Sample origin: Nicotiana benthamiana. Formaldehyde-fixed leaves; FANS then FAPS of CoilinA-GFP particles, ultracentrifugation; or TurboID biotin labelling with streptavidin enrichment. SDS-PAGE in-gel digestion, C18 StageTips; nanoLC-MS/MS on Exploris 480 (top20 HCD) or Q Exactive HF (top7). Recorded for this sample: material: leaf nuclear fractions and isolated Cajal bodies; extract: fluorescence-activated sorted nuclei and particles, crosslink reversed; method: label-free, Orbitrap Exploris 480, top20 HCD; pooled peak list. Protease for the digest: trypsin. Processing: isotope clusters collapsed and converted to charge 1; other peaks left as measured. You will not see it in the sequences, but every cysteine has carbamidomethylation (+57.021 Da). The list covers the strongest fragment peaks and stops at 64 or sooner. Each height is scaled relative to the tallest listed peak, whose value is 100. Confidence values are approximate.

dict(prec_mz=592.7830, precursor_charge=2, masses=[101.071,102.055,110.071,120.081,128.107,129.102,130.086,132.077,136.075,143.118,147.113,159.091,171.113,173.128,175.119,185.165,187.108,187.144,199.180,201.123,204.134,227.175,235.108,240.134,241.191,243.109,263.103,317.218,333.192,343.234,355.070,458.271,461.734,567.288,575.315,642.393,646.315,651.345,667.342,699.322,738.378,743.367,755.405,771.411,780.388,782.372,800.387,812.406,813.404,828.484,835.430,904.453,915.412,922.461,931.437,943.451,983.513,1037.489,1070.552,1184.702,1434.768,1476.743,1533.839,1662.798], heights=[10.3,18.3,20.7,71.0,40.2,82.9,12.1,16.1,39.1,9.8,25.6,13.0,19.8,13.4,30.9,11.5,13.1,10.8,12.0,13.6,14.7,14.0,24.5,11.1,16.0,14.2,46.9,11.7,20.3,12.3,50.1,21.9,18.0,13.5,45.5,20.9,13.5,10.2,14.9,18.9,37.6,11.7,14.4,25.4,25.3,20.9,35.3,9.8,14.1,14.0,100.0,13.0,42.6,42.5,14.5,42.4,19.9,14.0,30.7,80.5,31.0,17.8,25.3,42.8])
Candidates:
1) FDSPYSLEAR	very strong, 99%
PTMs: none
Molecular formula: C53H77N13O18
Calculated mass: 1183.5510 Da
Error: +0.4 ppm
Intensity explained: 31%
Bond coverage: 6 of 9
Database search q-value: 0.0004
Precursor neutral mass: 1183.551 Da
Order not fixed by the main ion series: S6-A9
Ion assignments: 102.055 immonium E | 120.081 immonium F | 136.075 immonium Y | 175.119 y1 | 235.108 a2 | 263.103 b2 | 461.734 y8++ | 575.315 y5 | 738.378 y6 | 835.430 y7 | 904.453 y8-H2O | 922.461 y8 | 1037.489 y9